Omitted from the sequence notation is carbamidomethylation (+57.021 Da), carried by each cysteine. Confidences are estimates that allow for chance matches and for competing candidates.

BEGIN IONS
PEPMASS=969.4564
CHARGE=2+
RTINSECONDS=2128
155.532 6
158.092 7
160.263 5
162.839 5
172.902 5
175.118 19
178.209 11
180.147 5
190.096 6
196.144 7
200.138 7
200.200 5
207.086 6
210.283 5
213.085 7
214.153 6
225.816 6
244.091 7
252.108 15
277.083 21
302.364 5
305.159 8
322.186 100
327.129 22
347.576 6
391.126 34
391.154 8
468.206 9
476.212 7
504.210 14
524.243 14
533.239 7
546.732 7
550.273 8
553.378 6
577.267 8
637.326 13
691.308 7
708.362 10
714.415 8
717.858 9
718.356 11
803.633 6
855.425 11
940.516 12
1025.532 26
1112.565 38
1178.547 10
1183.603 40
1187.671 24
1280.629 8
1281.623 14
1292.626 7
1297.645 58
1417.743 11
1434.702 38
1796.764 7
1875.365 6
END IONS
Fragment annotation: 158.09 y1-NH3, 175.12 y1, 213.09 b2-CH4SO, 244.09 int. EN, 252.11 int. HN, 277.08 b2, 305.16 y2-NH3, 322.19 y2, 327.13 b3-CH4SO, 391.13 b3, 476.21 a4, 504.21 b4, 524.24 y4, 533.24 b10-H2O²⁺, 577.27 b5-CH4SO, 637.33 y5, 691.31 b6-CH4SO, 708.36 y6, 717.86 y13²⁺, 718.36 y13²⁺ iso1, 855.43 y7, 1025.53 y9, 1112.57 y10, 1183.60 y11, 1280.63 y12-NH3, 1297.65 y12, 1434.70 y13
Putative IDs:
1) M(ox)ENIHNASGLFAISDFR (confident)
PTMs: oxidation on M1
Chemical formula: C84H128N24O27S
Monoisotopic mass: 1936.9101 Da
Precursor mass error: -6.1 ppm
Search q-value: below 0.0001
Organism: Flavobacterium johnsoniae
Observed mass: 1936.898 Da
Order not shown by the fragments: M1-E2, G9-L10, S14-D15

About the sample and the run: The specimen is from Flavobacterium johnsoniae UW101. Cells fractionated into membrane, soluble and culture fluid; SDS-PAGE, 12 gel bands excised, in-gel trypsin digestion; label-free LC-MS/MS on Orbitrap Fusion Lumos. Recorded for this sample: strain: UW101; material: soluble fraction; extract: SDS-PAGE gel bands, trypsin digest. The peptides result from digestion with trypsin. The instrument in this experiment was Orbitrap Fusion Lumos.